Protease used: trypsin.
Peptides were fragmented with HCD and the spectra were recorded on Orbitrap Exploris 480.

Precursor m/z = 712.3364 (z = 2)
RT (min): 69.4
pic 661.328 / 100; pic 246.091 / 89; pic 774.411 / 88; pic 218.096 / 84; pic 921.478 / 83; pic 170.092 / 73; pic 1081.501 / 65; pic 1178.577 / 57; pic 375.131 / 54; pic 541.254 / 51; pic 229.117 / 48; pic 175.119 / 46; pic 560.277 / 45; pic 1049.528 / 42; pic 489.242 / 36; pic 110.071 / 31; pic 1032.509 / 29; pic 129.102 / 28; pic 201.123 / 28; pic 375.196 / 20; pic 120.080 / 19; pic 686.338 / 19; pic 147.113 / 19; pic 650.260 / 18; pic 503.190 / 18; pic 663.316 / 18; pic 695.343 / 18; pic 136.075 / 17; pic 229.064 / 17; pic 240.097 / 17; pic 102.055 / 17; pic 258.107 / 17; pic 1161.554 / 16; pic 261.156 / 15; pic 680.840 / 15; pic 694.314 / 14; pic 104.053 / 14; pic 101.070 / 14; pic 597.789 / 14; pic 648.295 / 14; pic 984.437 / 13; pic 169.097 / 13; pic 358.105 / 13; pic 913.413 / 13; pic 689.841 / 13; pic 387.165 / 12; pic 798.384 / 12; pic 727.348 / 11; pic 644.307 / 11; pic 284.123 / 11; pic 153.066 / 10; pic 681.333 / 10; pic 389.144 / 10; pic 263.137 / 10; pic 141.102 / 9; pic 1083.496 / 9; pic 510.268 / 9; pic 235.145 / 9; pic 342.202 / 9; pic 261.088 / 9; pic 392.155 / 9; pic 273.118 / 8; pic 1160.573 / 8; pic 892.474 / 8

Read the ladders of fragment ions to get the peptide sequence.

A neutral mass of 1422.658 Da follows from the precursor at m/z 712.3364 with charge 2+.

y series, read from the C-terminus, starting from water plus a proton (19.018):
y1 147.113: +128.095 = K
y2 261.156: +114.043 = N
y3 375.196: +114.040 = N
y4 489.242: +114.046 = N
y5 560.277: +71.035 = A
y6 661.328: +101.051 = T
y7 774.411: +113.083 = L/I
y8 921.478: +147.067 = F
y9 1049.528: +128.050 = Q
y10 1178.577: +129.049 = E
Subtract the last y ion from the whole peptide (MH+): 245.09 = a mass that would fit M + N

b series read N-terminus first; origin at a proton (1.007):
b2 246.091: +245.084 = a mass that would fit M + N
b3 375.131: +129.040 = E
b4 503.190: +128.059 = Q
b5 650.260: +147.070 = F

These singly charged ions give only part of the sequence: <245.084>EQFLTANNNK. Mass does not tell L from I, so L stands for either.

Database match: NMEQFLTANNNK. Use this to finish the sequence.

The gap of 245.084 is NM, calculated 245.083.
The peptide's calculated mass is 1422.656 Da.

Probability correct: 0.99
Interpreted peaks: y1 at 147.113; y2 at 261.156; y3 at 375.196; y4 at 489.242; y5 at 560.277; y6 at 661.328; y7 at 774.411; y8 at 921.478; y9 at 1049.528; y10 at 1178.577; b2 at 246.091; b3 at 375.131; b4 at 503.190; b5 at 650.260; y1-H2O at 129.102; y6-NH3 at 644.307; y9-NH3 at 1032.509; y10-H2O at 1160.573; y10-NH3 at 1161.554; b2-NH3 at 229.064; b3-NH3 at 358.105; a2 at 218.096; internal EQ-H2O at 240.097; internal EQ at 258.107; internal ME at 261.088; immonium Q at 101.070; immonium E at 102.055; immonium M at 104.053; immonium F at 120.080